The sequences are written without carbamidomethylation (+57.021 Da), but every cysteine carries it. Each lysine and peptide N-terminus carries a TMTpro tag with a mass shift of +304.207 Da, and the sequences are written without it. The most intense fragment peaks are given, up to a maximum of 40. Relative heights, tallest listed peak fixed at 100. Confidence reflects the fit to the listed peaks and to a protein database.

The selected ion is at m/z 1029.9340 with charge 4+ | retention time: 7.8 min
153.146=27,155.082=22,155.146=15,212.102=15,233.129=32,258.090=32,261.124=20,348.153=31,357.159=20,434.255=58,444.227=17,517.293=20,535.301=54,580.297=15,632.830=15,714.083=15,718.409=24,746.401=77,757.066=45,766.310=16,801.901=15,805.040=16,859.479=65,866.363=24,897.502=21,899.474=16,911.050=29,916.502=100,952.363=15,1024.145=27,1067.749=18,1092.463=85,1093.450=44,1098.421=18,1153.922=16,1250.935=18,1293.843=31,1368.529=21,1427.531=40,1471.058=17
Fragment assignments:
mz,ion
155.082,int(GP)
212.102,int(PN)
233.129,int(PY-CO)
258.090,int(PC)
261.124,int(PY)
348.153,int(PYS)
357.159,int(PCV)
434.255,b1
444.227,int(VLCA)
517.293,b2-H2O
535.301,b2
718.409,a4
746.401,b4
859.479,b5
866.363,y7
899.474,b6-NH3
916.502,b6
1067.749,y27^3
1092.463,y9
1427.531,y24^2
1471.058,y25^2
Sequence: ETPNLGPYSPCVLCACN(deam)GHSETCDPETGVCNCR
Estimated probability: 0.70
Neutral mass: 4115.707 Da

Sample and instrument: Source organism: Homo sapiens. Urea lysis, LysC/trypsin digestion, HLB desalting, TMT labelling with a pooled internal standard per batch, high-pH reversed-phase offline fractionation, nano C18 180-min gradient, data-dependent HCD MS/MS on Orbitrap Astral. Recorded for this sample: run type: fraction series; material: spinal cord tissue; extract: high-pH reversed-phase peptide fraction; fraction: 57. Digestion enzyme: trypsin. Fragmentation by HCD; spectra measured on Orbitrap Astral.